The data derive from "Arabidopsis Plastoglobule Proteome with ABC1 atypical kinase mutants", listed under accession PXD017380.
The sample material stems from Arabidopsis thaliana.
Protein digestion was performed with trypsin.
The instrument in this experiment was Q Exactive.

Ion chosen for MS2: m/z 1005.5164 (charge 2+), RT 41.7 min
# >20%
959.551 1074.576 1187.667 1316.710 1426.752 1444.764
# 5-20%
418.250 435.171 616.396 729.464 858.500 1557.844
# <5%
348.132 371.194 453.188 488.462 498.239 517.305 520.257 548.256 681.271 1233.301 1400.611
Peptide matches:
  MFSSIQELDTEIVVATAR: near certain
Formula: C87H144N22O30S
Error: +2.1 ppm
Matched intensity: 91%
Cleavages seen: 9 of 17
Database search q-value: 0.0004
Observed mass: 2009.018 Da
Residues the ladder does not order: M1-S4, I12-V13, V14-R18
Peak labels: 348.132 -> b3-H2O, 371.194 -> internal-IQE, 435.171 -> b4-H2O, 453.188 -> b4, 517.305 -> y5, 548.256 -> b5-H2O, 729.464 -> y7, 858.500 -> y8, 959.551 -> y9, 1074.576 -> y10, 1187.667 -> y11, 1316.710 -> y12, 1426.752 -> y13-H2O, 1444.764 -> y13, 1557.844 -> y14